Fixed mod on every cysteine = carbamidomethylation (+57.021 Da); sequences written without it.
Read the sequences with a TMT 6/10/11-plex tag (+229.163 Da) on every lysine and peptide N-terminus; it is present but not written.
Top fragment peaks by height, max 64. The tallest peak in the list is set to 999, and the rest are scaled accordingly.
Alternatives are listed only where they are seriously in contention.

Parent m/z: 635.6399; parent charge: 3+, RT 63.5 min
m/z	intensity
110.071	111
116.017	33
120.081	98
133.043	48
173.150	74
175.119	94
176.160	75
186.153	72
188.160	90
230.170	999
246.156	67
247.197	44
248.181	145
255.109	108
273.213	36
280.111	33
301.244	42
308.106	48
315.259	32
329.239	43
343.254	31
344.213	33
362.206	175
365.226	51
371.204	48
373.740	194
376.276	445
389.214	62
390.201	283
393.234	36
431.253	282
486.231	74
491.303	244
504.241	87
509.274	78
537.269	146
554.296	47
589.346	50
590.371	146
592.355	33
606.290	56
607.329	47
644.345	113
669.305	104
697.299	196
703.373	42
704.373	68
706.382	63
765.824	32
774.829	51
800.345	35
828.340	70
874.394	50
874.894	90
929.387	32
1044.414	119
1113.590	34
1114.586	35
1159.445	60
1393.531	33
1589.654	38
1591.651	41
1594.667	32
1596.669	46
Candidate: CFCMTDDRVDK, probability 0.99
Mods: only the fixed ones | Precursor mass error: -0.9 ppm | Explained intensity: 64% | Protein match: Ankyrin-3 (Ank3, G5E8K5) | Position in protein: 1331-1341 | Taxon: Mus musculus | Neutral mass: 1903.898 Da | Order not shown by the fragments: none
What each peak is:
110.071	111	unassigned
116.017	33	unassigned
120.081	98	imm(F)
133.043	48	imm(C(cam))
173.150	74	unassigned
175.119	94	unassigned
176.160	75	unassigned
186.153	72	unassigned
188.160	90	unassigned
230.170	999	tag ion
246.156	67	y2++
247.197	44	unassigned
248.181	145	unassigned
255.109	108	unassigned
273.213	36	unassigned
280.111	33	internal FC-CO
301.244	42	unassigned
308.106	48	internal FC
315.259	32	unassigned
329.239	43	unassigned
343.254	31	unassigned
344.213	33	unassigned
362.206	175	a1
365.226	51	y4-NH3++
371.204	48	internal DRV
373.740	194	y4++
376.276	445	y1
389.214	62	unassigned
390.201	283	b1
393.234	36	unassigned
431.253	282	y5++
486.231	74	internal DDRV
491.303	244	y2
504.241	87	unassigned
509.274	78	a2
537.269	146	b2
554.296	47	unassigned
589.346	50	unassigned
590.371	146	y3
592.355	33	unassigned
606.290	56	unassigned
607.329	47	unassigned
644.345	113	unassigned
669.305	104	a3
697.299	196	b3
703.373	42	unassigned
704.373	68	unassigned
706.382	63	unassigned
765.824	32	unassigned
774.829	51	unassigned
800.345	35	a4
828.340	70	b4
874.394	50	unassigned
874.894	90	unassigned
929.387	32	b5
1044.414	119	b6
1113.590	34	unassigned
1114.586	35	unassigned
1159.445	60	b7
1393.531	33	unassigned
1589.654	38	unassigned
1591.651	41	unassigned
1594.667	32	unassigned
1596.669	46	unassigned

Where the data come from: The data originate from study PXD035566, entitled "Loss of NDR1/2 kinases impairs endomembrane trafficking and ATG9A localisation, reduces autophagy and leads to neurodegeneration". Species: Mus musculus. Recorded for this sample: strain: C57BL/6J background; material: hippocampus; time: postnatal day 20; extract: total proteome (phospho-enrichment flow-through), high-pH reversed-phase fraction; tmt mix: 5 control and 5 Ndr1/2 double knockout hippocampi; fraction: high-pH fraction 4. Cleaved with trypsin. Fragmentation: HCD; instrument: Orbitrap Eclipse.